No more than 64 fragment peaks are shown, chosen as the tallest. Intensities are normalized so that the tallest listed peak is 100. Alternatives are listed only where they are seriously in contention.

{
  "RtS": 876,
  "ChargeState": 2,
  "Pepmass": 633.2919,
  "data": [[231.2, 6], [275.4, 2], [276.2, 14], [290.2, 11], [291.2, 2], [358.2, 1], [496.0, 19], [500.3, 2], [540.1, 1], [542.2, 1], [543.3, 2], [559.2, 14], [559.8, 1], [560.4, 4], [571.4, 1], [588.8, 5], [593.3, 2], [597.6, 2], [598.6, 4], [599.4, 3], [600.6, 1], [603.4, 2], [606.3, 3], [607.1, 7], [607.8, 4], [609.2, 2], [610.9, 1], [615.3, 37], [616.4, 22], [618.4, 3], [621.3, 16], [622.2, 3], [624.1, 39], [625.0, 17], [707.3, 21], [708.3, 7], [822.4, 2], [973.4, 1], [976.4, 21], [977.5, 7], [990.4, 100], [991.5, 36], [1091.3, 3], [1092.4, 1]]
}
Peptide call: FKPADNSTDDR
Posterior probability: 0.99
Modifications: none | Molecular formula: C52H80N16O21 | Intensity explained: 64% | Bond coverage: 3 of 10 | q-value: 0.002 | Organism: Butyrivibrio fibrisolvens | Measured neutral mass: 1264.569 Da | Specificity: one end was not made by the enzyme
Peak labels: 990.4 [y9+], 624.1 [parent-H2O++], 991.5 [y9+ M+1], 976.4 [b9+], 707.3 [y6+], 496.0 [y9++], 276.2 [b2+], 559.2 [b5+], 290.2 [y2+], 977.5 [b9+ M+1], 708.3 [y6+ M+1]

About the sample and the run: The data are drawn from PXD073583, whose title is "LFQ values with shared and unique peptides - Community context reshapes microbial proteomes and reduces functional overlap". Conditions of this sample: medium: YCFA medium. Proteolysis was carried out with trypsin. Frag. method: CID. Expect fragment mass errors of up to 0.5 m/z.